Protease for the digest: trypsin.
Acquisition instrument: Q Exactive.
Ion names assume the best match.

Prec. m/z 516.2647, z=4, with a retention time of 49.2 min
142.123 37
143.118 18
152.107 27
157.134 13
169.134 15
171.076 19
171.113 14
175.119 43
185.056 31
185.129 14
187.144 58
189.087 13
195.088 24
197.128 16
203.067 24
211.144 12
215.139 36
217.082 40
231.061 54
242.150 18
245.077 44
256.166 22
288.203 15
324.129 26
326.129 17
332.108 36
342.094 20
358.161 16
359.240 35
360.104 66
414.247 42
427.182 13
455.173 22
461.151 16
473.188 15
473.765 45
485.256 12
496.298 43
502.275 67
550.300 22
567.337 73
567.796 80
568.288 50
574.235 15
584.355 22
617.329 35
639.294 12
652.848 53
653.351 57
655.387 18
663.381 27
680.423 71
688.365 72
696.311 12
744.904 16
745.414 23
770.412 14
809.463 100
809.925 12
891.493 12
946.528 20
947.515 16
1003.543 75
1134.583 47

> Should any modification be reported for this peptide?
No, nothing to report.

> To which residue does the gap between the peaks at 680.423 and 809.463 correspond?
The distance between the peaks is 129.040, which fits the residue mass of glutamate (E), 129.043.

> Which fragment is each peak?
809.463: y7
567.796: y10++
1003.543: y9
567.337: y5
688.365: y13++
680.423: y6
502.275: y9++
360.104: int DDE
187.144: a2
653.351: y12++ isotope
231.061: int DD
652.848: y12++
1134.583: y10
473.765: y8++
245.077: int DE
175.119: y1
496.298: y4
217.082: int TD
215.139: b2
332.108: int TDD
359.240: y3
617.329: y11++
324.129: int GHE
203.067: int DD-CO
195.088: int GH
455.173: int MGHE
256.166: int LAA
946.528: y8
342.094: int DDE-H2O
242.150: int AAV
143.118: int AV-CO
326.129: int MGH
197.128: b2-H2O
358.161: int DEL
461.151: int TDDE
744.904: y14++
574.235: b5
473.188: int DDEL
288.203: y2
171.113: int AV
185.129: int LA
157.134: int LA-CO
427.182: b4-H2O
189.087: int TD-CO

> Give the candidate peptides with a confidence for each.
LTDDELAAVMGHEIAHALR (strong, 95%); alternatively LTDDEIAAVMGHEIAHALR (very weak, 5%)

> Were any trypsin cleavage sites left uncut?
No site was missed.

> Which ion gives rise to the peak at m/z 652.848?
Ion: y12++. m/z: 652.848. Corresponds to the last 12 residues (AVMGHEIAHALR), charge 2+.

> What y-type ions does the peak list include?
y1, y2, y3, y4, y5, y6, y7, y8, y9, y10, y11, y12, y13 and y14.